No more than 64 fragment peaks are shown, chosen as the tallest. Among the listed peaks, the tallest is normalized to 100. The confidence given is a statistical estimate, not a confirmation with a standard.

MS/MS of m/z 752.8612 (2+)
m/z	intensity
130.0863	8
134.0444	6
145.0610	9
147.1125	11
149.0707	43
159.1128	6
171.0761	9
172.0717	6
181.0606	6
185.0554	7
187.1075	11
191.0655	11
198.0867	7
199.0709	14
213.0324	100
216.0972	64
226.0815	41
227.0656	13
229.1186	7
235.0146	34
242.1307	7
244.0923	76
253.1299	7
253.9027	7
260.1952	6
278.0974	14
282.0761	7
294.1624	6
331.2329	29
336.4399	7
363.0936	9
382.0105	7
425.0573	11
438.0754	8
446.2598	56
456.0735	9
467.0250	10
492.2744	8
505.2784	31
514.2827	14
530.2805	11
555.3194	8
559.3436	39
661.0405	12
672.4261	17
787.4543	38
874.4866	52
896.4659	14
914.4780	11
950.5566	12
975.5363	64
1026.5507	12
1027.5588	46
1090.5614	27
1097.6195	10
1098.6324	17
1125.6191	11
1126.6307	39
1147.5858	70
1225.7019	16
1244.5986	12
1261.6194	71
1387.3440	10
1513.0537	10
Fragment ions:
147.1125,y1
260.1952,y2
331.2329,y3
446.2598,y4
559.3436,y5
672.4261,y6
787.4543,y7
874.4866,y8
975.5363,y9
1090.5614,y10
1147.5858,y11
1261.6194,y12
244.0923,b2
130.0863,y1-NH3
1244.5986,y12-NH3
226.0815,b2-H2O
227.0656,b2-NH3
216.0972,a2
172.0717,int NG
229.1186,int DI
Ranking: {"NENGDTSDIIDALK": 0.99}
Mods: none
Bond coverage: 12 of 13
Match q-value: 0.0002
Measured neutral mass: 1503.708 Da

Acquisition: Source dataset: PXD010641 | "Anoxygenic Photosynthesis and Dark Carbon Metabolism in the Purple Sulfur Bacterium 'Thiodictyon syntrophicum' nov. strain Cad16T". The sample was obtained from Candidatus Thiodictyon syntrophicum str. Cad16. Sample details: strain: Cad16T; genome: GCA_002813775.1; material: cells from in situ dialysis bag culture; medium: autotrophic Pfennig's medium II; setting: Lake Cadagno chemocline, in situ. Protease for the digest: trypsin. Recorded with HCD fragmentation (instrument: Q Exactive).